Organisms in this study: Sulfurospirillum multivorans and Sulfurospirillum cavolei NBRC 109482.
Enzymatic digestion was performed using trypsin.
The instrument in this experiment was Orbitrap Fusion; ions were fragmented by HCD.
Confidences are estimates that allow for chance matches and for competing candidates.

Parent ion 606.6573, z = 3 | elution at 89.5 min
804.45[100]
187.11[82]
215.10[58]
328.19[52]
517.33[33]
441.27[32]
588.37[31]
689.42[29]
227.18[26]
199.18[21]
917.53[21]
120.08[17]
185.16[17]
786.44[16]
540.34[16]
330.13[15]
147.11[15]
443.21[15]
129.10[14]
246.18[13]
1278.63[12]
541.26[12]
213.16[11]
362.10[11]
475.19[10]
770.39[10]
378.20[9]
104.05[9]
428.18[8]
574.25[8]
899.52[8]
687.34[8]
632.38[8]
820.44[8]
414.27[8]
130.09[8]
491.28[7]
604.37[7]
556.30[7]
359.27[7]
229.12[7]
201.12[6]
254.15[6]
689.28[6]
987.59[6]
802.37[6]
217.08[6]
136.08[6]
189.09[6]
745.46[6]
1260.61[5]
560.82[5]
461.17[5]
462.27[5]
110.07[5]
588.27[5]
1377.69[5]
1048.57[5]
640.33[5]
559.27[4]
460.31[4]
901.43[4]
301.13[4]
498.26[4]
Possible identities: {"DVILVDDMIDTAGTIVK": "confident, 99%"}
Share of listed intensity explained: 80%
Protein: Ribose-phosphate pyrophosphokinase (prs, A0AA86AJZ7)
Protein's organism: Sulfurospirillum multivorans
Neutral mass: 1816.950 Da
Order not shown by the fragments: D1-V2
Peak identities:
104.05: imm. M
129.10: y1-H2O+
130.09: y1-NH3+
147.11: y1+
185.16: int. VI-CO
187.11: a2+
189.09: int. DT-CO
199.18: int. IL-CO
201.12: int. ID-CO
213.16: int. VI
215.10: b2+
217.08: int. DT
227.18: int. IL
229.12: int. ID
246.18: y2+
328.19: b3+
330.13: int. VDD
359.27: y3+
362.10: int. DDM
441.27: b4+
443.21: int. LVDD
460.31: y4+
461.17: int. VDDM
475.19: int. DDMI
517.33: y5+
540.34: b5+
588.37: y6+
689.42: y7+
770.39: b7+
786.44: y8-H2O+
804.45: y8+
899.52: y9-H2O+
901.43: b8+
917.53: y9+
1048.57: y10+
1260.61: y12-H2O+
1278.63: y12+
1377.69: y13+